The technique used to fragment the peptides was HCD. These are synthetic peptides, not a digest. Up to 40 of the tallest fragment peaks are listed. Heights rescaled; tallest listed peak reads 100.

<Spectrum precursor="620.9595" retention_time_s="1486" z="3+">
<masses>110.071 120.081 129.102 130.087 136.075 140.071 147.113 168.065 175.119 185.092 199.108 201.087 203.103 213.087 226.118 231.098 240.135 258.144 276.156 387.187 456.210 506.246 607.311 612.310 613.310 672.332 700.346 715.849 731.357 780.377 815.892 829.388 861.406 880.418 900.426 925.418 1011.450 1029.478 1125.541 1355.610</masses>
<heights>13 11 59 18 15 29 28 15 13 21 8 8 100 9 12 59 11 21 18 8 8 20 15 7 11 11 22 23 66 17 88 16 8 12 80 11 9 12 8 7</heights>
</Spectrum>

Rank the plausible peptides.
{"TEAESPRMLDPQTEEK": "99%"}

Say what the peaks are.
mz,ion
203.103,y3(2+)
815.892,y14(2+)
731.357,y6
231.098,b2
129.102,y1-H2O
147.113,y1
715.849,y12(2+)
185.092,internal-SP
258.144,y2-H2O
506.246,y4
276.156,y2
130.087,y1-NH3
780.377,y13(2+)
880.418,y15(2+)
226.118,internal-PQ
672.332,y11(2+)
613.310,internal-PRMLD
213.087,b2-H2O
387.187,y3-H2O
456.210,internal-PQTE
201.087,internal-EA
1355.610,b12